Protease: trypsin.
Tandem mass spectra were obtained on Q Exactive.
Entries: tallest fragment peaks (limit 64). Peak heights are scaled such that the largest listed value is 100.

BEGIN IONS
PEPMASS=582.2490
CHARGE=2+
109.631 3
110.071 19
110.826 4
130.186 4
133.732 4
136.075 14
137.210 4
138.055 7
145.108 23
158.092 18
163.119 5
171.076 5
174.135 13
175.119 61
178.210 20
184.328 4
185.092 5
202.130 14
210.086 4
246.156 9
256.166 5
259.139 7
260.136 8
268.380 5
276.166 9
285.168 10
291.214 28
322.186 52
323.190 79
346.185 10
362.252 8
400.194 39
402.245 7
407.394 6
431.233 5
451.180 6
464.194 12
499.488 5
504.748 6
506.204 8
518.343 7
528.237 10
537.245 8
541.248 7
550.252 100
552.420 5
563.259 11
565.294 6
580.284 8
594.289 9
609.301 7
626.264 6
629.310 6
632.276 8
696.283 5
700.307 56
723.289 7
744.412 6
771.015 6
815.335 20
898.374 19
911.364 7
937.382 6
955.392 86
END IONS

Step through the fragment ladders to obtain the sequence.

At charge 2+, a precursor m/z of 582.2490 gives a neutral mass of 1162.483 Da.

y series, read from the C-terminus, starting from water plus a proton (19.018):
y1 175.119: +156.101 = R
y2 276.166: +101.047 = T
y4 537.245: +261.079 = perhaps C(+57.02) + T, or M(+15.99) + N (order unknown)
y5 700.307: +163.062 = Y
y6 815.335: +115.028 = D
Last y ion to MH+: 348.16 = perhaps G + M(+15.99), after taking off the terminal +144.10 (order unknown)

Starting from a proton (1.007), the b series reads from the N-terminus:
b1 202.130: +201.123 = G with the terminal +144.10
b3 464.194: +262.064 = perhaps D + M(+15.99), or M + M (order unknown)

Between the cleavages of b 202.130 and y 815.335, by the precursor mass: 147.03 = M(+15.99)

These singly charged ions give only part of the sequence: [iTRAQ4plex]-GM[Oxidation]DY(261.079 Da)TR.

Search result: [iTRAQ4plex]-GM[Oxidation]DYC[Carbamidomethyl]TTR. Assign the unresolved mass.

C[Carbamidomethyl]T weighs 261.078, for the gap of 261.079.
Calculated mass 1162.487 Da; observed 1162.483 Da.

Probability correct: 99%
Explained peaks: 550.252 (precursor-CH4SO 2+) | 175.119 (y1) | 700.307 (y5) | 400.194 (b3-CH4SO) | 145.108 (whole tag) | 815.335 (y6) | 898.374 (y7-CH4SO) | 158.092 (y1-NH3) | 202.130 (b1) | 136.075 (imm(Y)) | 174.135 (a1) | 464.194 (b3) | 563.259 (b4-CH4SO) | 285.168 (b2-CH4SO) | 276.166 (y2) | 537.245 (y4) | 259.139 (y2-NH3) | 723.289 (b5-CH4SO)